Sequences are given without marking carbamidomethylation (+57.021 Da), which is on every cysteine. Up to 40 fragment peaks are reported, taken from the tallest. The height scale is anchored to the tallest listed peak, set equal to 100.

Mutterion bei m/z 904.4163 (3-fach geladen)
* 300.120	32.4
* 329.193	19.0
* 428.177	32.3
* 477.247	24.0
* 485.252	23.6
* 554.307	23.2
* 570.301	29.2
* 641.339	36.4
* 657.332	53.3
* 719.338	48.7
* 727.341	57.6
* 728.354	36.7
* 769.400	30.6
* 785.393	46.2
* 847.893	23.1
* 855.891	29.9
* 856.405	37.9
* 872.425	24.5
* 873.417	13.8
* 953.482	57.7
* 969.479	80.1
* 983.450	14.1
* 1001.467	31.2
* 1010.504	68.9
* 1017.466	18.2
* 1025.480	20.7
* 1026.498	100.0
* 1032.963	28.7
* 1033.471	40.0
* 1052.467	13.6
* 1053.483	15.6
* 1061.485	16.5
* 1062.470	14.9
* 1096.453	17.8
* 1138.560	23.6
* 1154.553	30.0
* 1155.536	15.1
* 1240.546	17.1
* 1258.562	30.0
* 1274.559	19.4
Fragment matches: none
Potential peptides: no reliable match
Observed mass: 2710.227 Da

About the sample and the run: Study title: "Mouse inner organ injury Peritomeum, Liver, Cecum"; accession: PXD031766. Organism(s): Mus musculus. Recorded for this sample: strain: C57BL/6J; genotype: wild type; material: peritoneum; site: original labeled patch; treatment: surface matrix labeling with NHS-biotin and distant injury; time: 24 hours post injury; extract: streptavidin pulldown of biotin-labeled matrix. Digestion of the proteins employed trypsin. Spectra were recorded on Q Exactive HF using HCD fragmentation.